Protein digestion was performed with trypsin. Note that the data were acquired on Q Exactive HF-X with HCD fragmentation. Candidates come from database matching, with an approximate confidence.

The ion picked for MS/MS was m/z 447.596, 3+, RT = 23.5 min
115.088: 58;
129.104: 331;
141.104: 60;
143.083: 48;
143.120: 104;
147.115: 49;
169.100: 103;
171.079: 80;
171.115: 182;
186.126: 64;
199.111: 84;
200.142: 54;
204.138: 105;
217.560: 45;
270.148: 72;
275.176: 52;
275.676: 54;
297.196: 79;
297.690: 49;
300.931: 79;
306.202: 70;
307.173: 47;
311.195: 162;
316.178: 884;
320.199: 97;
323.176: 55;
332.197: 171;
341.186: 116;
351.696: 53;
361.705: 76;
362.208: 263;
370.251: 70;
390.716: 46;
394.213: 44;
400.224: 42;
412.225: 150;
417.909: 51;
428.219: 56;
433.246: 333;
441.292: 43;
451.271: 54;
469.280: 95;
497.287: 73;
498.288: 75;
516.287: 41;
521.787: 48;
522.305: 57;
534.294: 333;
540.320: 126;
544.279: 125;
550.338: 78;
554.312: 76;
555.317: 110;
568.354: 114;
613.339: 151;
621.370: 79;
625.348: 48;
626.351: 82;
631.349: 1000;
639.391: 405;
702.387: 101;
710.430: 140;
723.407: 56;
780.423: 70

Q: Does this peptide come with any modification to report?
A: No reportable modification.

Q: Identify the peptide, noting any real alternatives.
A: VAKPATAAPTTGAGK
Reliability: 99%

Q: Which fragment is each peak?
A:
115.088	int. AA-CO
129.104	y1-H2O
141.104	b3-H2O++
143.083	int. AA
143.120	a2
147.115	y1
169.100	int. PA
171.115	b2
186.126	y2-H2O
199.111	int. PT
200.142	int. AK
204.138	y2
270.148	int. PAT
275.176	y3
275.676	b6-H2O++
297.196	int. AKP
307.173	y7-H2O++
311.195	b7-H2O++
316.178	y7++
320.199	b7++
332.197	y4
341.186	int. PATA
351.696	y8++
412.225	int. PATAA
428.219	int. PTTGA
433.246	y5
516.287	y6-H2O
521.787	y12++
534.294	y6
550.338	b6-H2O
568.354	b6
613.339	y7-H2O
631.349	y7
639.391	b7
702.387	y8
710.430	b8

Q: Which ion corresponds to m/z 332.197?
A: m/z 332.197 is y4: the last 4 residues (GAGK), charge 1+.

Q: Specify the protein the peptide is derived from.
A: Translation initiation factor IF-2 (infB, A0AB35FX10, Leuconostoc gelidum), residues 175 to 189.

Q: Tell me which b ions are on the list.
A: b2, b6, b7 and b8.

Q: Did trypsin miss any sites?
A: The peptide contains none.